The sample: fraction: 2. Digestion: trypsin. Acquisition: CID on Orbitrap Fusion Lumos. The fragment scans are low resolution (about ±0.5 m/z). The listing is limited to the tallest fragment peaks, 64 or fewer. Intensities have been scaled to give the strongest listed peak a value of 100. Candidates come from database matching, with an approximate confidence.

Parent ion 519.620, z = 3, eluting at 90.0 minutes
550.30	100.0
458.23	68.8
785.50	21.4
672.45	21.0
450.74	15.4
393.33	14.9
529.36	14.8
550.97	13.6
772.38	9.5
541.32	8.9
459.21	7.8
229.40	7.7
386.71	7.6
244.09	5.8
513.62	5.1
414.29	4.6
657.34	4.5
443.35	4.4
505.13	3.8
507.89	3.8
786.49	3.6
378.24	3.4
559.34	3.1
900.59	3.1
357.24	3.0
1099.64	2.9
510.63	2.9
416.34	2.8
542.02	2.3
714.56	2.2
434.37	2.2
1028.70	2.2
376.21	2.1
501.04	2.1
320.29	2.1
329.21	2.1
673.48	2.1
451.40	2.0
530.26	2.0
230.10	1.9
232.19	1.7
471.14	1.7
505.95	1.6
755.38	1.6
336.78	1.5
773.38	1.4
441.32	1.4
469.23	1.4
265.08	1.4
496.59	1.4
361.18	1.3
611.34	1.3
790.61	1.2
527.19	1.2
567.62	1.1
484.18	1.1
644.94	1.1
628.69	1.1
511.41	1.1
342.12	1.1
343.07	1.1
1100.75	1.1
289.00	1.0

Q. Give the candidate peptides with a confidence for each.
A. [TMT6plex]-LSELLDQAPEGR (confidence 99%)

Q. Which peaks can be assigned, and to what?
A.
  320.29 y6-H2O^2
  329.21 y6^2
  386.71 y7^2
  393.33 b5^2
  434.37 y8-H2O^2
  443.35 y8^2
  450.74 b6^2
  458.23 y4
  459.21 y4 13C
  529.36 y5
  530.26 y5 13C
  541.32 b3-H2O or b8-H2O^2
  550.30 b8^2
  559.34 b3
  657.34 y6
  672.45 b4
  673.48 b4 13C
  772.38 y7
  773.38 y7 13C
  785.50 b5
  786.49 b5 13C
  900.59 b6
  1028.70 b7
  1099.64 b8
  1100.75 b8 13C